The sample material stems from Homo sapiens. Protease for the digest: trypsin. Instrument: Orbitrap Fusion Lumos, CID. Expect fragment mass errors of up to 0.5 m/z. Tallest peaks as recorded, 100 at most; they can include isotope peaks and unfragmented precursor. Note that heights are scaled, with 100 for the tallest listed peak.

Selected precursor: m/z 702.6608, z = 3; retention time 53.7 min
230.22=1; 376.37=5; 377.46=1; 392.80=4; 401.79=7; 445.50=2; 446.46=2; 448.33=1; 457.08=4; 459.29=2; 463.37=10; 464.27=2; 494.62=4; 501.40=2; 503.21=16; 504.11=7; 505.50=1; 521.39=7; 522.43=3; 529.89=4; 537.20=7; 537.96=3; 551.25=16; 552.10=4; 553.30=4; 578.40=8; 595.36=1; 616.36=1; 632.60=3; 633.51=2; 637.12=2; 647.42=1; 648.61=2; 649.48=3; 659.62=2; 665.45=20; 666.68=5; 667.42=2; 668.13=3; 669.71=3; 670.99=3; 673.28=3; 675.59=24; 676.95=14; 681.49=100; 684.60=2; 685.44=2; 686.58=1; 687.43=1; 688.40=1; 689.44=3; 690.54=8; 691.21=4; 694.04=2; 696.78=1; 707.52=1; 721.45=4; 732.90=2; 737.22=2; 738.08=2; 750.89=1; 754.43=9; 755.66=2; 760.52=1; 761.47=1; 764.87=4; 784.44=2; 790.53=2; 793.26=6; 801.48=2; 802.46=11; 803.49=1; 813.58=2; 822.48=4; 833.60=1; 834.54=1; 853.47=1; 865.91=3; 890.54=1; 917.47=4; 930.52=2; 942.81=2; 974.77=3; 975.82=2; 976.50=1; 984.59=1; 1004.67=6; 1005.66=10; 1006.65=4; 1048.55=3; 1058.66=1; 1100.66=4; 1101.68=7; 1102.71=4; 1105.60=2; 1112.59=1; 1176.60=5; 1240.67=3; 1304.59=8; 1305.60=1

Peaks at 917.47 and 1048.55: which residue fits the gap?
The two peaks differ by 131.08; this matches methionine (M), residue mass 131.04.

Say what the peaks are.
y1 +K[+229.1629] = 376.37; y2 +S = 463.37; y3 +D = 578.40; y4 +S = 665.45; y5 +H = 802.46; y5^2+ = 401.79; y8^2+ +GAQ = 529.89; y10^2+ +YM = 676.95; b4 = 754.43; b5 +Y = 917.47; b6 +M = 1048.55; b8 +GA = 1176.60; b9 +Q = 1304.59; b10^2+ +H = 721.45; b11^2+ +S = 764.87; b12^2+ +D = 822.48; b13^2+ +S = 865.91; y5-H2O = 784.44; y1 13C = 377.46; y2 13C = 464.27; y5 13C = 803.49; b9 13C = 1305.60

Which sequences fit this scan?
[+229.1629]-DFM[+15.9949]DYMGAQHSDSK[+229.1629]
P(correct): 99%

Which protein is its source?
Ribosomal oxygenase 1 (RIOX1, Q9H6W3), residues 457 to 470.

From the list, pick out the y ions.
y1, y2, y3, y4, y5, y8 and y10.